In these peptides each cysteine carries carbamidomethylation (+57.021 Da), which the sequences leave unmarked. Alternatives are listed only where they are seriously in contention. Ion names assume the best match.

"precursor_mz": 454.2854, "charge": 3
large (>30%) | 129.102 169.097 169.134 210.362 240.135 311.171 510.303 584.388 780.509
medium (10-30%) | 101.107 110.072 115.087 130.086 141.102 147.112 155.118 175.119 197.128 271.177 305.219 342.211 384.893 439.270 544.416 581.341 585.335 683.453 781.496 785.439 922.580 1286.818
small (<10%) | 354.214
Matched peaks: 147.11 is y1, 584.39 is y5, 683.45 is y6, 780.51 is y7, 922.58 is y9, 271.18 is b3, 439.27 is b5, 510.30 is b6, 581.34 is b7, 129.10 is y1-H2O, 130.09 is y1-NH3, 101.11 is a1, 240.14 is int AAP, 311.17 is int AAPA
Call: KAAPAAAPVARPLK 0.99
Elemental formula: C62H109N19O15
Calculated monoisotopic mass: 1359.8351 Da
Explained intensity: 53%
Bonds covered: 7 of 13
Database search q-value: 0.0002
Protein match: DNA-binding protein (H16_B1248, Q0K1T6)

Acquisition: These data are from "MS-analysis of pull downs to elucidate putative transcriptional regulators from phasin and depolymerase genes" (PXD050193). The sample was prepared from Cupriavidus necator H16. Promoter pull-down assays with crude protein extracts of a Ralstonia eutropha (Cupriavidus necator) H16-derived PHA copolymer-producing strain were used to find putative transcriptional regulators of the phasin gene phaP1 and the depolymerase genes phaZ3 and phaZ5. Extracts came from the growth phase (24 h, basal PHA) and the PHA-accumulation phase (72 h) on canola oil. The enzyme used for digestion was trypsin. The instrument was Q Exactive HF. Peaks come from MaxQuant's processed lists, in which most multiply charged fragments are given as 1+.